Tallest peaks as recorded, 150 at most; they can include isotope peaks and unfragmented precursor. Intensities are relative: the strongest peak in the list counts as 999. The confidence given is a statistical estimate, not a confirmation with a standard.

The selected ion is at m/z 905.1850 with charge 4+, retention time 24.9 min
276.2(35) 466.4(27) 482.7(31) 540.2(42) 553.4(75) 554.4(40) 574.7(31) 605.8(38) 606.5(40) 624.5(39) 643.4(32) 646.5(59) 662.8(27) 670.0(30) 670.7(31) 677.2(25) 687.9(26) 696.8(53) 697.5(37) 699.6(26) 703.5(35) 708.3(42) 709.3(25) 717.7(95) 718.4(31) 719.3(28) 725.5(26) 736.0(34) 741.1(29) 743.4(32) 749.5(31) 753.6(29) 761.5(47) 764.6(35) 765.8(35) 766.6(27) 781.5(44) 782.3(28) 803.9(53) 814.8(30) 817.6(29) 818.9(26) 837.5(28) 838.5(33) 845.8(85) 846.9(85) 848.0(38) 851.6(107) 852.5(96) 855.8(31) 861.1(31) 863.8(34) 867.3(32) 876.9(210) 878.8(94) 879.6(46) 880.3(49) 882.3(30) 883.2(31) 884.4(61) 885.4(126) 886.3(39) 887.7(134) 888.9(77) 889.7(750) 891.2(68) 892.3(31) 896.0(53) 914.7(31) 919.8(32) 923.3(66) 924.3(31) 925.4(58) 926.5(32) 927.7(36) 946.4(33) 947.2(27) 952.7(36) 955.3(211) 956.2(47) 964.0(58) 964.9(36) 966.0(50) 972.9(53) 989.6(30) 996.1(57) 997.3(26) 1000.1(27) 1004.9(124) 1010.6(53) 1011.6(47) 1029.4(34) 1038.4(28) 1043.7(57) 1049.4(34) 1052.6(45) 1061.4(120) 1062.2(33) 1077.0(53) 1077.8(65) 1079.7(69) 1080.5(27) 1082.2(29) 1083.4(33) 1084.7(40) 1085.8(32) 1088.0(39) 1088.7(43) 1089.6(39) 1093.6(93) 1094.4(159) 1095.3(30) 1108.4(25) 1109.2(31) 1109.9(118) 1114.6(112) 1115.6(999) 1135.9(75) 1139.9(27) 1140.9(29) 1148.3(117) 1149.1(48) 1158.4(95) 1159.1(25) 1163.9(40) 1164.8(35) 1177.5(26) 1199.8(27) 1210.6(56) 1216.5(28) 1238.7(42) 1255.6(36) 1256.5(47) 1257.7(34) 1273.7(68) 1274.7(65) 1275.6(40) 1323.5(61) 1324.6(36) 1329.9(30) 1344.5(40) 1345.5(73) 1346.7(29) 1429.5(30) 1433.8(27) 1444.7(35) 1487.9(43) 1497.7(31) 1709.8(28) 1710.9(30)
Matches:
#1 DVMQNHLLQMLC[Propionamide]LVAM[Oxidation]EKPASTNSDDVRDEK | fairly high
Modifications: propionamide on C12 and oxidation on M16; Chemical formula: C149H249N43O53S4; Error: +3.2 ppm; Intensity explained: 20%; Cleavages seen: 11 of 30; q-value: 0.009; Taxon: Homo sapiens
Fragment assignments: 889.7 -> y23³⁺; 955.3 -> y17²⁺; 1004.9 -> y18²⁺; 1061.4 -> y19²⁺ or b9-H2O; 1148.3 -> y20²⁺; 717.7 -> y13²⁺; 845.8 -> y15²⁺; 646.5 -> y5; 1210.6 -> b10; 276.2 -> y2; 838.5 -> b7; 1497.7 -> b12; 1710.9 -> b14 13C; 1709.8 -> b14

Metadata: Taxonomy: Homo sapiens. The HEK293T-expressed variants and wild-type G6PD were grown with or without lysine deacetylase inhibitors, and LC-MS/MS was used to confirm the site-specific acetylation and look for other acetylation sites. Conditions of this sample: strain: HEK293T; material: Flag-immunopurified G6PD from cells; genotype: G6PD site-specific acetyl-lysine K95; extract: in-gel trypsin digest of G6PD band. The peptides result from digestion with trypsin. The measurements used LTQ Orbitrap as the mass spectrometer and CID for fragmentation. Low-resolution MS/MS; allow 0.5 m/z on fragment masses.